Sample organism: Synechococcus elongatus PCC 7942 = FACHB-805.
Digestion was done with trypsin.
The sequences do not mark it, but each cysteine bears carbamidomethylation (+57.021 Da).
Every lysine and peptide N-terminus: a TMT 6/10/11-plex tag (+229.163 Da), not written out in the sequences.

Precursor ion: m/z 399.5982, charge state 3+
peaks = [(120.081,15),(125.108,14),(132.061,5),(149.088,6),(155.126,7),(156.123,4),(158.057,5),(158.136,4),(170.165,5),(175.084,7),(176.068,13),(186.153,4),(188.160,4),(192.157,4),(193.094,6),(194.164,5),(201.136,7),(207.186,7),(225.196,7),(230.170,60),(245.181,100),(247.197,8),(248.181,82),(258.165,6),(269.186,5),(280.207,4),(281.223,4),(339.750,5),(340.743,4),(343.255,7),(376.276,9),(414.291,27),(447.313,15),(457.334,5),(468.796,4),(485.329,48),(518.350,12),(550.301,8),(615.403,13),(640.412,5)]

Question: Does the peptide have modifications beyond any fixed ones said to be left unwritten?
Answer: The answer is no.

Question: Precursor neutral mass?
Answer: Neutral mass: 1195.773 Da; formula: (m/z − 1.00728) × 3.

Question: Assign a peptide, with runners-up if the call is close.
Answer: LAAPPAAK
Match confidence: firm, 99%
Not ruled out: -

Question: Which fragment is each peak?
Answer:
- whole tag, 230.17
- b1+, 343.26
- y1+, 376.28
- b2+, 414.29
- y2+, 447.31
- a3+, 457.33
- b3+, 485.33
- y3+, 518.35
- y4+, 615.40

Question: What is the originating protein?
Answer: D-fructose 1,6-bisphosphatase class 2/sedoheptulose 1,7-bisphosphatase (Synpcc7942_0505, Q31QY2), residues 135 to 142.